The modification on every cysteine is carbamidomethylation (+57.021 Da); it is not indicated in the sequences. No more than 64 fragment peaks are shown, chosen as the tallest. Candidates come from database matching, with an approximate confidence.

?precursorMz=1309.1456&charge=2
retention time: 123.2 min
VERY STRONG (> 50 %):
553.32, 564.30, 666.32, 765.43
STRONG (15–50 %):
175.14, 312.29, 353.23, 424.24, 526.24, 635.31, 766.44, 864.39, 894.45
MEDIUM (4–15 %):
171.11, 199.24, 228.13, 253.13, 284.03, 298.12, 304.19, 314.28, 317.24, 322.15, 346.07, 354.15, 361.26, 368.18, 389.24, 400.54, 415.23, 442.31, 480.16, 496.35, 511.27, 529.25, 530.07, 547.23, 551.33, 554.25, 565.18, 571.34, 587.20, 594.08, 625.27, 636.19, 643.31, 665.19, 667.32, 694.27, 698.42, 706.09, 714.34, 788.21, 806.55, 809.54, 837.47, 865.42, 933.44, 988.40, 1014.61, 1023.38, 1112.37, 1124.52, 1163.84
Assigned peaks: y1 +R at 175.14, y2 +E at 304.19, y4 +PY at 564.30, y5 +A at 635.31, y7 +AM at 837.47, y8 +G at 894.45, y9 +E at 1023.38, y10 +T at 1124.52, b3 +[Gln->pyro-Glu]-QLQ at 353.23, b4 +A at 424.24, b5 +E at 553.32, b6 +I at 666.32, b7 +V at 765.43, b8 +V at 864.39, y4-NH3 at 547.23, b9-H2O at 933.44, b3 iso1 at 354.15, b5 iso1 at 554.25, y4 iso1 at 565.18, y5 iso1 at 636.19, b6 iso1 at 667.32
Sequences that fit:
1) [Gln->pyro-Glu]-QLQAEIVVSLVDSQTEGAMAPYER (0.99)
Elemental formula: C113H181N29O40S | Theoretical neutral mass: 2616.2741 Da | Matched intensity: 59% | Backbone bonds with an ion: 14 of 23 | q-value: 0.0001 | Source protein: Uncharacterized protein (SPN3US_0022, G5DEB5) | Species: Salmonella phage | Neutral mass: 2616.277 Da | Order not shown by the fragments: Q1-Q3, S9-Q14, A18-M19, P21-Y22

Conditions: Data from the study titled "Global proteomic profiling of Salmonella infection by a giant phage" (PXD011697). Derived from Salmonella phage SPN3US. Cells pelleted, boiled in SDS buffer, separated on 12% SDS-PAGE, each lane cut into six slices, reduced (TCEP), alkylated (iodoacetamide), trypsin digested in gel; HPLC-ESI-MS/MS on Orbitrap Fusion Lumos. Experimental condition: material: cells; medium: M9CA medium with glucose. For digestion, trypsin was used. MS instrument: Orbitrap Fusion Lumos. Fragment tolerance: 0.5 m/z.